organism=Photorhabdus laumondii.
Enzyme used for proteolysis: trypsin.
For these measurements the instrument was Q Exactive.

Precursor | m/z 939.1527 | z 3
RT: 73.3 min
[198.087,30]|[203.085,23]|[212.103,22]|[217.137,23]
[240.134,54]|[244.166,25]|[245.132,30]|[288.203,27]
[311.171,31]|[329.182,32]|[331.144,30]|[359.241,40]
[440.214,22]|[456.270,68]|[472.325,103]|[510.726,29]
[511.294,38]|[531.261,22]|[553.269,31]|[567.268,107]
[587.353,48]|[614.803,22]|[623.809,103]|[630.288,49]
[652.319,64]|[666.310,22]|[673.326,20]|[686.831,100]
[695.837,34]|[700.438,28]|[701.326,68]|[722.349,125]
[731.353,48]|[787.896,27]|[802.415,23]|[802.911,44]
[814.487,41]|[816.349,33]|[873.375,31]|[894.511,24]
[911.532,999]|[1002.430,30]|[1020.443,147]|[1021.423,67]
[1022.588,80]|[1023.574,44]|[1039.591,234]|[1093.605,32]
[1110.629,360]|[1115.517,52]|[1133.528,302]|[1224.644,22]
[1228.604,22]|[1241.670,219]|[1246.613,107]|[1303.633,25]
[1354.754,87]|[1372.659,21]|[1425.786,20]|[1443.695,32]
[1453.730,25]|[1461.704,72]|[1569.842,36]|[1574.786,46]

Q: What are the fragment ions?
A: 288.203 [y2 +LR] | 359.241 [y3 +A] | 472.325 [y4 +L] | 587.353 [y5 +D] | 700.438 [y6 +L] | 814.487 [y7 +N] | 911.532 [y8 +P] | 456.270 [y8^2] | 1039.591 [y9 +Q] | 1110.629 [y10 +A] | 1241.670 [y11 +M] | 1354.754 [y12 +L] | 1425.786 [y13 +A] | 1569.842 [y15 +GS] | 630.288 [b5] | 701.326 [b6 +A] | 816.349 [b7 +N[Deamidated]] | 873.375 [b8 +G] | 1020.443 [b9 +F] | 510.726 [b9^2] | 1133.528 [b10 +L] | 567.268 [b10^2] | 1246.613 [b11 +I] | 623.809 [b11^2] | 1303.633 [b12 +G] | 652.319 [b12^2] | 695.837 [b13^2 +S] | 1461.704 [b14 +A] | 731.353 [b14^2] | 1574.786 [b15 +L] | 787.896 [b15^2] | 894.511 [y8-NH3] | 511.294 [y9-H2O^2] | 1224.644 [y11-NH3] | 1002.430 [b9-H2O] | 1115.517 [b10-H2O] | 1228.604 [b11-H2O] | 614.803 [b11-H2O^2] | 1372.659 [b13-H2O] | 686.831 [b13-H2O^2] | 1443.695 [b14-H2O] | 722.349 [b14-H2O^2] | 673.326 [a6] | 203.085 [internal MA] | 212.103 [internal PN] | 217.137 [internal LM-CO] | 245.132 [internal LM] | 329.182 [internal IGSA] | 331.144 [internal MAQ] | 440.214 [internal PNLD]

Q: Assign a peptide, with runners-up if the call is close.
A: ELSHYAN[Deamidated]GFLIGSALMAQPNLDLALR - very strong, 98%

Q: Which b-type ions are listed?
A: b5, b6, b7, b8, b9, b10, b11, b12, b13, b14 and b15.

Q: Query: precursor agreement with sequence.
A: Against the calculated m/z of 939.1531, the error is -0.4 ppm.

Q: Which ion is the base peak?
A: m/z 911.532 corresponds to y8, i.e. the last 8 residues (PNLDLALR), charge 1+.